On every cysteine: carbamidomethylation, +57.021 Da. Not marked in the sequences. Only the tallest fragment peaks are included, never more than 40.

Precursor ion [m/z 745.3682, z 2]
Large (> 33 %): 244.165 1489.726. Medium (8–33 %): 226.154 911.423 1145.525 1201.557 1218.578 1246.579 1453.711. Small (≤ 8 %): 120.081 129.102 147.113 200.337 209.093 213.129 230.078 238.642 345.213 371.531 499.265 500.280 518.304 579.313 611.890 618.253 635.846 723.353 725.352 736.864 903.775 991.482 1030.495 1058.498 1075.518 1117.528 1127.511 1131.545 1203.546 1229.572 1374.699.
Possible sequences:
* DNLRPEGEFSTPK: very strong
Molecular formula: C64H100N18O23 | Theoretical neutral mass: 1488.7209 Da | Bonds covered: 9 of 12 | Organism: Trichoplusia ni | Measured neutral mass: 1488.722 Da | Stretches of unproven order: L3-R4, P5-E6, G7-E8
Explained peaks: [(120.081, "imm. F"), (129.102, "y1-H2O"), (147.113, "y1"), (226.154, "y2-H2O"), (230.078, "b2"), (244.165, "y2"), (345.213, "y3"), (499.265, "b4"), (579.313, "y5"), (725.352, "b6"), (736.864, "prec-NH3^2"), (911.423, "b8"), (991.482, "y9"), (1030.495, "a9"), (1058.498, "b9"), (1117.528, "a10"), (1127.511, "b10-H2O"), (1145.525, "b10"), (1218.578, "a11"), (1246.579, "b11"), (1374.699, "y12"), (1489.726, "prec")]

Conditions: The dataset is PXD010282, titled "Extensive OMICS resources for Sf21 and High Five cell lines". The study covers Spodoptera frugiperda and Trichoplusia ni. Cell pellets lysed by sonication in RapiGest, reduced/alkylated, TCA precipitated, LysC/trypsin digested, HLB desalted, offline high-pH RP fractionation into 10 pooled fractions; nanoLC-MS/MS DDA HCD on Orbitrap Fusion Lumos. Enzyme used for proteolysis: trypsin. These are deconvoluted peaks, so an ion of higher charge, the precursor included, can appear at its 1+ m/z.